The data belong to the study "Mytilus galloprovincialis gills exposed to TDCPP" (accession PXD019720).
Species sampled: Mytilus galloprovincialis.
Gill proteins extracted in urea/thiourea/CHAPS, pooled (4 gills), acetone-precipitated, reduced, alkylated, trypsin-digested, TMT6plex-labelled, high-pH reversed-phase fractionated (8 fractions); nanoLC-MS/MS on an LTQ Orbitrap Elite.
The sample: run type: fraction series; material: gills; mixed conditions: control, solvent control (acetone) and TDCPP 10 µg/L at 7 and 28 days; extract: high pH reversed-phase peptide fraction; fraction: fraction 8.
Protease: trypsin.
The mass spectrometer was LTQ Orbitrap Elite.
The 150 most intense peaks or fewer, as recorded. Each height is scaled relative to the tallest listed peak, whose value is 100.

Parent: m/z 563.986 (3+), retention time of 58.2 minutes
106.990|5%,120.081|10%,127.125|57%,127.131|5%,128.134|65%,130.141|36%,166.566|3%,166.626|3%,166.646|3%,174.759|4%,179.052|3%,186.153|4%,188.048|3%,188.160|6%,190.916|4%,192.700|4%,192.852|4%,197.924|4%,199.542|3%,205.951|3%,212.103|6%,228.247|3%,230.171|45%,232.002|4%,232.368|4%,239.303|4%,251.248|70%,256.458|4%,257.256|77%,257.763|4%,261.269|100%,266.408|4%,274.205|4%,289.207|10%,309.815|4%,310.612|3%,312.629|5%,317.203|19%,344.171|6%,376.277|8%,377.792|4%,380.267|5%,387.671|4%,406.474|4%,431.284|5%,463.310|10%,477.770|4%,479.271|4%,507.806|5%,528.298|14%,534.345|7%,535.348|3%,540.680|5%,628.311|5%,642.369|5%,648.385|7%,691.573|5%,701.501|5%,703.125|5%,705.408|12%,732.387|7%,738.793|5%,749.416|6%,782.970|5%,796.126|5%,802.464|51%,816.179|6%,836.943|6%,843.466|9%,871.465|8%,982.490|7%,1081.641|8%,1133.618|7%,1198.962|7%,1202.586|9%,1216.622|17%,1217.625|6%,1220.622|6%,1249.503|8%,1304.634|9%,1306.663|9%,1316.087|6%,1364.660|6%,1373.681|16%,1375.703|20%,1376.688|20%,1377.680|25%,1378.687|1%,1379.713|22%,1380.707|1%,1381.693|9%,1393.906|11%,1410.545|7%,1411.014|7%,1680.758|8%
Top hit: [+229.1629]-SPNFGRPGNASK[+229.1629]
Certainty: 99%
Monoisotopic mass: 1688.9364 Da
Matched intensity: 34%
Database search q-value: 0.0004
Labelled peaks: 376.277 (y1) | 463.310 (y2) | 534.345 (y3) | 648.385 (y4) | 705.408 (y5) | 802.464 (y6) | 317.203 (b1) | 528.298 (b3) | 732.387 (b5) | 871.465 (b6-NH3) | 289.207 (a1) | 120.081 (Imm-F) | 230.171 (whole tag) | 127.125 (tag reporter) | 127.131 (tag reporter) | 128.134 (tag reporter) | 130.141 (tag reporter) | 535.348 (y3 13C)